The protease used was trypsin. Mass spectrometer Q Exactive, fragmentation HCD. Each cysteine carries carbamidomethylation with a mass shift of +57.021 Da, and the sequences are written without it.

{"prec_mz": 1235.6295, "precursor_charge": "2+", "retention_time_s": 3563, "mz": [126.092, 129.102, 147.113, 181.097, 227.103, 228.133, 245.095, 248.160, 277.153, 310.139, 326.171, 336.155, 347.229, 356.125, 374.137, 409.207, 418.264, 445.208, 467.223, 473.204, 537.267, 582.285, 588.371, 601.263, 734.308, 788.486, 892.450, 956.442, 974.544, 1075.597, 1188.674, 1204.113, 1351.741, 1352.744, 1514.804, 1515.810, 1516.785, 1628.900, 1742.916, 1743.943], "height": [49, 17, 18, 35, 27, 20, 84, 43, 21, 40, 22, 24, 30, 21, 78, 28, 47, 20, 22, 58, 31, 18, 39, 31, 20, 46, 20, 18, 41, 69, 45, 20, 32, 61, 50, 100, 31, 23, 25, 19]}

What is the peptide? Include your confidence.
  M(ox)PEVQQNIYYITGESLK(ac)AVTK (prob. 85%)

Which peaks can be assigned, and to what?
b2+ (245.095) | b3+ (374.137) | y10+ (1075.597) | b4+ (473.204) | y13+ (1514.804) | imm K(ac)-NH3 (126.092) | y4+ (418.264) | y7+ (788.486) | y11+ (1188.674) | y2+ (248.160) | y9+ (974.544) | b3-CH4SO+ (310.139) | y5+ (588.371) | b2-CH4SO+ (181.097) | y12+ (1351.741) | b5+ (601.263) | b5-CH4SO+ (537.267) | y3+ (347.229) | b4-CH4SO+ (409.207) | internal PE (227.103) | internal PEV (326.171) | b3-H2O+ (356.125) | internal IY (277.153) | internal VQ (228.133) | b8-CH4SO+ (892.450) | a4+ (445.208) | y1+ (147.113) | b8+ (956.442) | internal PEVQQ (582.285) | y1-H2O+ (129.102)

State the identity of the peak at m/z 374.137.
What appears at m/z 374.137 is b3+, namely the first 3 residues (MPE), charge 1+.

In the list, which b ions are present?
b2, b3, b4, b5 and b8.

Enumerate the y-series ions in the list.
y1, y2, y3, y4, y5, y7, y9, y10, y11, y12 and y13.

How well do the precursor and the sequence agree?
The error is -0.7 ppm relative to the theoretical m/z of 1235.6303.